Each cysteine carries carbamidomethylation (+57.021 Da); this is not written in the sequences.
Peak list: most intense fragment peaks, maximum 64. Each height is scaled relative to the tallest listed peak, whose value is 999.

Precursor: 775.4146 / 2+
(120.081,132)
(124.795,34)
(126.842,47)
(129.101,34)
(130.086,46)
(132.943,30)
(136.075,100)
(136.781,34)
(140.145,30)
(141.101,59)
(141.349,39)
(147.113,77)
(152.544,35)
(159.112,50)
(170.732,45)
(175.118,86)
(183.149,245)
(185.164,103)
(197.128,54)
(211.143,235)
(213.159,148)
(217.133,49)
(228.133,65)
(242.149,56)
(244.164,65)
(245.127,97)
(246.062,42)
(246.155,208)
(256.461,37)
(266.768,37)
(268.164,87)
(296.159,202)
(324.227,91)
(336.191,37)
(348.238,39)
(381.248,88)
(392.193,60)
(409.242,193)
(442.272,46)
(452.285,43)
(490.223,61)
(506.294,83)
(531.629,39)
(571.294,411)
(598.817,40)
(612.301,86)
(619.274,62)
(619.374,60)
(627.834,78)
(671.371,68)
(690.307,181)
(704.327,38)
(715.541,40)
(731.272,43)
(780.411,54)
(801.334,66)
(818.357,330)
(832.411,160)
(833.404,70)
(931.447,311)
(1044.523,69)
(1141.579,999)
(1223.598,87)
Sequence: [-17.0265]-QAILPLIQAEEDAR (99%)
PTMs: cyclisation to pyroglutamate on the N-terminus
Formula: C68H112N18O23
Calculated monoisotopic mass: 1548.8148 Da
Precursor error: -0.1 ppm
Matched intensity: 63%
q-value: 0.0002
Measured neutral mass: 1548.815 Da
Order taken from the database: Q1-I3, A9-E10, E11-D12
Marked peaks:
1141.579 y10
571.294 y10^2
818.357 y7
931.447 y8
183.149 int LP-CO
211.143 int LP
246.155 y2
296.159 b3
409.242 b4
690.307 y6
324.227 int ILP
381.248 a4
268.164 a3
175.118 y1
506.294 b5
627.834 y11^2
1044.523 y9
801.334 y7-NH3
490.223 y4
619.374 b6
242.149 int IQ
452.285 int PLIQ

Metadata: The sample was prepared from Marchantia polymorpha. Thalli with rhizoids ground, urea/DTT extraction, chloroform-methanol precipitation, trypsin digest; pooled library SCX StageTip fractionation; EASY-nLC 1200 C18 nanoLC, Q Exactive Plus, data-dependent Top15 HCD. Sample details: run type: fraction series; material: thallus with rhizoids; pooled conditions: Tak-1, Tak-2, Mpfer-1, Mpmri-1; extract: strong cation exchange fractionation; fraction: SCX fraction 6. Digestion enzyme: trypsin. Data were collected with HCD fragmentation on Q Exactive Plus.